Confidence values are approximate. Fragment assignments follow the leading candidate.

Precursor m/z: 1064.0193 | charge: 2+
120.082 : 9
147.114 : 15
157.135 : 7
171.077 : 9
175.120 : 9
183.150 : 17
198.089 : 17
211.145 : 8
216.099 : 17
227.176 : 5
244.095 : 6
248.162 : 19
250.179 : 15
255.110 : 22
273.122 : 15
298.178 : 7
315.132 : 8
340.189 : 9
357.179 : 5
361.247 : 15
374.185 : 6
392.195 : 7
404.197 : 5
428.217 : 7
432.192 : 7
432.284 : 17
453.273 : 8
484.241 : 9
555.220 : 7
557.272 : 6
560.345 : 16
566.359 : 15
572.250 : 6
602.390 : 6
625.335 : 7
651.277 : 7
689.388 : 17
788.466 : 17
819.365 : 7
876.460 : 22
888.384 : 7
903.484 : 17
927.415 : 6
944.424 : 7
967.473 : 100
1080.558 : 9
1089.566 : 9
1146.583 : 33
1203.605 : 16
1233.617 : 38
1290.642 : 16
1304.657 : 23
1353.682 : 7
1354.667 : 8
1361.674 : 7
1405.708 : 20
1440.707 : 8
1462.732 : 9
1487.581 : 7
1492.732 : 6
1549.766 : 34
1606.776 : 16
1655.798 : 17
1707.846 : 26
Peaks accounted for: -
Suggested sequence: no confident match
Precursor neutral mass: 2126.024 Da

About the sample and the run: Derived from Sus scrofa domesticus. Porcine IPEC-J2 cells overexpressing Flag-tagged BIRC6-236aa were infected with the virus. Lysates were immunoprecipitated with anti-Flag or control IgG in two replicates to identify interacting proteins, and one run analysed BIRC6-236aa peptides. Recorded for this sample: strain: IPEC-J2; material: cells; genotype: overexpression of Flag-BIRC6-236aa; treatment: TGEV infection; dose: 1 MOI; time: 12 h after infection. Proteolysis: trypsin. Precursors were fragmented using HCD; instrument: Orbitrap Fusion Lumos.